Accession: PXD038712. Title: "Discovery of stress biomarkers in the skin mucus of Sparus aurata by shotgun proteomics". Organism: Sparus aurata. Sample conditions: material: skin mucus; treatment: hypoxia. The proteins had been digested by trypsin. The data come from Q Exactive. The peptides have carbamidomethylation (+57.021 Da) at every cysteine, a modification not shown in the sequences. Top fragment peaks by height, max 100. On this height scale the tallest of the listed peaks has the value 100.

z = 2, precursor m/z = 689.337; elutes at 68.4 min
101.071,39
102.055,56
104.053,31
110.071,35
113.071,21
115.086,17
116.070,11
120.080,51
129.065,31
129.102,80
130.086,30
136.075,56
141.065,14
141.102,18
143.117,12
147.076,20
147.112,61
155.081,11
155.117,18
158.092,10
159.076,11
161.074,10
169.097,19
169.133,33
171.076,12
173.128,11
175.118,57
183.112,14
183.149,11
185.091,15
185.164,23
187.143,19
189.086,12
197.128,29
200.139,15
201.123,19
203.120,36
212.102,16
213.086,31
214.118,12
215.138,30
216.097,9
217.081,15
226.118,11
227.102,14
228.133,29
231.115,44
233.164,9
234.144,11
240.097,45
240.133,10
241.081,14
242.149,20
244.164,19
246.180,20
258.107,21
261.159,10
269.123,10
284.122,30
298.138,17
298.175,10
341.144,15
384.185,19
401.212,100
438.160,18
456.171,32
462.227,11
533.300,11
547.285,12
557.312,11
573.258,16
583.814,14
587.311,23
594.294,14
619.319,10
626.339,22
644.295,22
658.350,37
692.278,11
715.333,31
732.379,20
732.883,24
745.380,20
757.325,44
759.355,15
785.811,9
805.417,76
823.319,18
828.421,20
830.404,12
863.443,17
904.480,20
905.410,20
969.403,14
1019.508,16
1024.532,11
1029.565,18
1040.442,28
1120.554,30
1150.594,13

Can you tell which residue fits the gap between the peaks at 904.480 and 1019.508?
Measured gap 115.028 versus residue mass 115.027: a match to aspartate (D).

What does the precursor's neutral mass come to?
With 1.00728 as the proton mass, (m/z − 1.00728) × 2 = 1376.659 Da.

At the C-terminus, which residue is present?
Arginine, R.

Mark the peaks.
101.071  immonium Q
102.055  a(1)
120.080  immonium F
158.092  y(1)-NH3
175.118  y(1)
240.097  b(2)-H2O
241.081  b(2)-NH3
258.107  b(2)
341.144  b(3)-H2O
384.185  y(3)-NH3
401.212  y(3)
456.171  b(4)-H2O
587.311  y(5)
658.350  y(6)
805.417  y(7)
904.480  y(8)
1019.508  y(9)
1120.554  y(10)

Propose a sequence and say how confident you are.
EQTDVFASVPER (99%)

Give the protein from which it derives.
Interferon-induced protein 35 (IFI35, A0A671X926), residues 118 to 129.

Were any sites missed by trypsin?
The peptide contains none.